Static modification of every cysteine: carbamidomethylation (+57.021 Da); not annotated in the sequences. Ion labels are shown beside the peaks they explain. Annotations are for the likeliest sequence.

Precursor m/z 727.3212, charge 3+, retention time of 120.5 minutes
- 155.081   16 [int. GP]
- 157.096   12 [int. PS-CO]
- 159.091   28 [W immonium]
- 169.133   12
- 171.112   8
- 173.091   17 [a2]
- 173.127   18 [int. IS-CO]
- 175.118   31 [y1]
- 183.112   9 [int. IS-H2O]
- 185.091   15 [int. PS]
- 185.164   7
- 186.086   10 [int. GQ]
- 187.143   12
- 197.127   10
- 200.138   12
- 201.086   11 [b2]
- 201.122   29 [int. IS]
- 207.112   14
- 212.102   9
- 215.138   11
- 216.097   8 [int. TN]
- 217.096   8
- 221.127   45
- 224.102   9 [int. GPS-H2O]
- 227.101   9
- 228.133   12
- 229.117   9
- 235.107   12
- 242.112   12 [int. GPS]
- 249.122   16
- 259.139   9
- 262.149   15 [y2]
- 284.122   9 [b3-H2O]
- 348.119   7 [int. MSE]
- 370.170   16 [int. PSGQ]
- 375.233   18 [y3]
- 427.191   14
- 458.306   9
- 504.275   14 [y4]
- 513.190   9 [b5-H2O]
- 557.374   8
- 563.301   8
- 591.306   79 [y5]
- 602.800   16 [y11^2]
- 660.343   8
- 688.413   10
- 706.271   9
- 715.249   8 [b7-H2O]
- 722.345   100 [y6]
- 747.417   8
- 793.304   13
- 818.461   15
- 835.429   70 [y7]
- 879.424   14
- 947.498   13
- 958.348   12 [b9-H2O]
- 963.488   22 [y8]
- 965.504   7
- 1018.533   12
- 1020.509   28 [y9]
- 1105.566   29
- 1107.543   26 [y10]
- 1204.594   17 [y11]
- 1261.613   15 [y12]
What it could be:
  EATNDDSWGPSGQLMSEISR [0.99]
Molecular formula: C89H138N26O36S | Calculated monoisotopic mass: 2178.9488 Da | Error: -3.2 ppm | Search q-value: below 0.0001 | Protein's organism: Sparus aurata | Precursor neutral mass: 2178.942 Da
Looks chimeric with: FSISAEAALDSTLK (2+, m/z 726.88): 235.107 -> b2; 563.301 -> y5; 747.417 -> y7; 818.461 -> y8; 947.498 -> y9; 1018.533 -> y10; 1105.566 -> y11

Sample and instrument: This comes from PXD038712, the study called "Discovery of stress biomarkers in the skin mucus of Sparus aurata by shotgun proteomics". Biological source: Sparus aurata. Sample conditions: material: skin mucus; treatment: hypoxia. Enzyme used for proteolysis: trypsin. The spectra were recorded on Q Exactive.